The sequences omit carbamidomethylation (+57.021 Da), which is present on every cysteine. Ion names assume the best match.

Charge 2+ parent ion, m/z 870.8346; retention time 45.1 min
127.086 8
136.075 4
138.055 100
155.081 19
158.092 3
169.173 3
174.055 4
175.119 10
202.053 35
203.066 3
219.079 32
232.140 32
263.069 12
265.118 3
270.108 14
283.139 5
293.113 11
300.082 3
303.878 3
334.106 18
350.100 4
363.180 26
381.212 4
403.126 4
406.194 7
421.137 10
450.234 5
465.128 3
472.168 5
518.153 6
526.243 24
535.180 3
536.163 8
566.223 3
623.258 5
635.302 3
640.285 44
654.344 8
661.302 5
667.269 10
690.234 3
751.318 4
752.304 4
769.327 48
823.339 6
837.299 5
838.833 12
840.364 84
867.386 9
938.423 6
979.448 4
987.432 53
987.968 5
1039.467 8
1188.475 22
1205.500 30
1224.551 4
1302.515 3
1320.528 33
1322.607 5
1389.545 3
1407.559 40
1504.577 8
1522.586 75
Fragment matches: 136.075 immonium Y | 155.081 b2-CH4SO | 158.092 y1-NH3 | 175.119 y1 | 203.066 internal-DS | 219.079 b2 | 232.140 y2 | 263.069 internal-M[+15.9949]D | 270.108 b3-CH4SO | 334.106 b3 | 350.100 internal-M[+15.9949]DS | 363.180 y3 | 403.126 b4-H2O | 421.137 b4 | 465.128 internal-M[+15.9949]DSD | 472.168 b5-CH4SO | 518.153 b5-H2O | 526.243 y4 | 536.163 b5 | 566.223 internal-W[+31.9898]FAE | 623.258 y5-NH3 | 640.285 y5 | 690.234 b6-CH4SO | 751.318 y6-H2O | 752.304 y6-NH3 | 769.327 y6 | 823.339 y7-NH3 | 837.299 b7-CH4SO | 838.833 precursor-CH4SO++ | 840.364 y7 | 987.432 y8 | 1188.475 y9-NH3 | 1205.500 y9 | 1302.515 y10-H2O | 1320.528 y10 | 1389.545 y11-H2O | 1407.559 y11 | 1504.577 y12-H2O | 1522.586 y12
First choice: AM[+15.9949]DSDW[+31.9898]FAENYMGR
Match probability: 0.90
Other possibilities: none
Modifications: oxidation on M2 and dioxidation on W6; Error: -0.5 ppm; Matched intensity: 74%; Bond coverage: 12 of 13; Organism: Homo sapiens; Neutral mass: 1739.655 Da

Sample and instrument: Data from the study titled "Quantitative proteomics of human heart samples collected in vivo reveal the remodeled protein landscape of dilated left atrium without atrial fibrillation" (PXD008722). Organism of origin: Homo sapiens. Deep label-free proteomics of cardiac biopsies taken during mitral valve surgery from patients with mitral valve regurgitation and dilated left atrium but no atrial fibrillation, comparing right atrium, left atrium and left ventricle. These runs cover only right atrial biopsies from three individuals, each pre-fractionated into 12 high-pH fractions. Sample conditions: material: right atrium biopsy; clinical group: mitral valve regurgitation; fraction: 2. Proteins were subjected to digestion with trypsin. Measured on Q Exactive (HCD).